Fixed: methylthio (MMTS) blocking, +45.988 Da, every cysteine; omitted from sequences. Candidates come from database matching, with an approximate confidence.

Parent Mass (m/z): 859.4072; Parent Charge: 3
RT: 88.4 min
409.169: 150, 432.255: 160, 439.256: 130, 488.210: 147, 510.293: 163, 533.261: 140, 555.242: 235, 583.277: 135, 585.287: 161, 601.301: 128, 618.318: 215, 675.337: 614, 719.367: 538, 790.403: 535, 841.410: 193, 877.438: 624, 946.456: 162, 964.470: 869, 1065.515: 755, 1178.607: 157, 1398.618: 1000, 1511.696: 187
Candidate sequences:
* (pyro)-QLDNTNEIRDSELTSSATADREK, 90%
Modified residues: cyclisation to pyroglutamate on the N-terminus
Precursor mass error: -0.0 ppm
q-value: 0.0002
Protein: Ras-like protein 1 (RAS1, P01119)
Species: Saccharomyces cerevisiae
Order taken from the database: Q1-T5, N6-E12, A19-D20, R21-K23
Matched peaks:
432.255  y3
488.210  internal-RDSE
533.261  y10²⁺
555.242  b5
601.301  y5-NH3
618.318  y5
719.367  y6
790.403  y7
877.438  y8
946.456  y9-H2O
964.470  y9
1065.515  y10
1178.607  y11
1398.618  b12
1511.696  b13

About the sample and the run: Source species: Saccharomyces cerevisiae. The sample: material: whole cell lysate, affinity pulldown eluate; medium: YPD; time: mid-exponential phase. The digest was prepared with trypsin. Instrument used: Q Exactive.